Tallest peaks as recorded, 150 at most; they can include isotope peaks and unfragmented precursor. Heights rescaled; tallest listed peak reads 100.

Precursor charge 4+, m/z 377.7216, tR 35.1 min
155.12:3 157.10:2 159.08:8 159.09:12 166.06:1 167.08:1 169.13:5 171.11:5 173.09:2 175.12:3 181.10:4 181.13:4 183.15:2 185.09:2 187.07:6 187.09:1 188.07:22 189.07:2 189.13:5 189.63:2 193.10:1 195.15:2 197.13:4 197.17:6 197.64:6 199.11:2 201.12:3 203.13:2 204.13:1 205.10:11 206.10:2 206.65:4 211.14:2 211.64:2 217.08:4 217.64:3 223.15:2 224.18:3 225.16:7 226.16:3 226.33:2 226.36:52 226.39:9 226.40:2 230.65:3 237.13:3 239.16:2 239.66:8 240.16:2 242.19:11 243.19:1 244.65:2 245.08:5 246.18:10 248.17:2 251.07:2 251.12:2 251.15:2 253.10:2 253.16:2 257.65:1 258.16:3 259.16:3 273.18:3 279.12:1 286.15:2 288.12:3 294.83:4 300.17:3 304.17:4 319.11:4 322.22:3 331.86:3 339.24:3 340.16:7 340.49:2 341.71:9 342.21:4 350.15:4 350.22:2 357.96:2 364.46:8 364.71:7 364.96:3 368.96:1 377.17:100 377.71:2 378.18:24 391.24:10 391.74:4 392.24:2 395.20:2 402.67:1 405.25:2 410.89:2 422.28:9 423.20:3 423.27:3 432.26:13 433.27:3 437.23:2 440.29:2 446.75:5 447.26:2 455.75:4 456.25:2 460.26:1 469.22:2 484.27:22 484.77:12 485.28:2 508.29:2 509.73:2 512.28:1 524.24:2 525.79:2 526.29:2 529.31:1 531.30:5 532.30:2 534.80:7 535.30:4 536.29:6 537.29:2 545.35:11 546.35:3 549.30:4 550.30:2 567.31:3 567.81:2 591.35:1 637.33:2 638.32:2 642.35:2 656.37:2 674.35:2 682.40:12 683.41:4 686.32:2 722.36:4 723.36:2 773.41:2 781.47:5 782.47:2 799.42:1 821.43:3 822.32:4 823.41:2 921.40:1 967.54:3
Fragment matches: 484.27 [y8²⁺], 432.26 [y3], 159.09 [imm. W], 682.40 [y5], 484.77 [y8²⁺ isotope], 242.19 [b2], 545.35 [y4], 246.18 [y2], 391.24 [y6²⁺], 341.71 [y5²⁺], 422.28 [b4-H2O], 534.80 [y9²⁺], 225.16 [b2-NH3], 781.47 [y6], 446.75 [y7-H2O²⁺], 683.41 [y5 isotope], 304.17 [y7³⁺], 391.74 [y6²⁺ isotope], 342.21 [y5²⁺ isotope], 535.30 [y9²⁺ isotope], 423.20 [internal GEVH], 433.27 [y3 isotope], 224.18 [b2-H2O], 288.12 [internal TGE], 273.18 [y4²⁺], 546.35 [y4 isotope], 322.22 [b3-NH3], 339.24 [b3], 967.54 [y8], 485.28 [y8²⁺ 2nd isotope], 525.79 [y9-H2O²⁺], 782.47 [y6 isotope], 437.23 [internal HIW], 440.29 [b4], 447.26 [y7-H2O²⁺ isotope], 350.22 [internal VHI], 392.24 [y6²⁺ 2nd isotope], 211.64 [b4-H2O²⁺], 526.29 [y9-H2O²⁺ isotope], 243.19 [b2 isotope]
Top hit: KLPTTGEVHIWVK
Posterior probability: 99%
Other candidates: none
Theoretical neutral mass: 1506.8558 Da
Mass error: +1.0 ppm
Explained intensity: 30%
Bond coverage: 10 of 12
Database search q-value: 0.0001
Protein: Synaptotagmin-like protein 2 (SYTL2, Q9HCH5)
Taxon: Homo sapiens
Order not fixed by the main ion series: K1-L2, V12-K13

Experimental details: Species of origin: Homo sapiens. Sample details: strain: MCF7; material: cells; extract: pan-14-3-3 immunoprecipitation. The digestion used trypsin. Peptides were fragmented with HCD and the spectra were recorded on Orbitrap Exploris 480.